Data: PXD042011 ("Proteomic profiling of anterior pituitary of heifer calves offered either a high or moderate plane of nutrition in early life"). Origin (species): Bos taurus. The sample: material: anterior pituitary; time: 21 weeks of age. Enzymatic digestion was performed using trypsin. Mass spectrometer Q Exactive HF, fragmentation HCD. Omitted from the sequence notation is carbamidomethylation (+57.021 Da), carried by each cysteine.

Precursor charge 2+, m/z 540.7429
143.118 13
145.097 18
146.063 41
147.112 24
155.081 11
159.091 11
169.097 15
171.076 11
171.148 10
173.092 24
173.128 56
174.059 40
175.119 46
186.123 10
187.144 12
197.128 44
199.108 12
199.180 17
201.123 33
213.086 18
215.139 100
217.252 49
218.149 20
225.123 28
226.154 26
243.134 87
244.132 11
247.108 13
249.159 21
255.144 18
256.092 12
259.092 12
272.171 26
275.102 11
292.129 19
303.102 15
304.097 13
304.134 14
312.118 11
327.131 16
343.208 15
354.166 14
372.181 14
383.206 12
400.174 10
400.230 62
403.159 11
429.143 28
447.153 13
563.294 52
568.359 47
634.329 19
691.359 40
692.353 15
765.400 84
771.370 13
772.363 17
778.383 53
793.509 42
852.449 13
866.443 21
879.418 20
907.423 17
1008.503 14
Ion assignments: y1 = 175.119; y2 = 272.171; y3 = 343.208; y4 = 400.230; y5 = 563.294; y6 = 634.329; y7 = 691.359; y8 = 778.383; y9 = 907.423; b1 = 174.059; b2 = 303.102; b4 = 447.153; y2-NH3 = 255.144; y4-NH3 = 383.206; b4-H2O = 429.143; a1 = 146.063; a2 = 275.102; int GAY = 292.129
Peptide: (ac)-MESGAYGAPR
Confidence: near certain, 99%
Modified residues: acetylation on the N-terminus
Chemical formula: C45H69N13O16S
Mass error: +0.6 ppm
Share of listed intensity explained: 32%
Cleavages seen: 9 of 9
From protein: Synaptogyrin-2 (SYNGR2, A7E3W5)
Location: 1-10
Measured neutral mass: 1079.471 Da
Order not shown by the fragments: none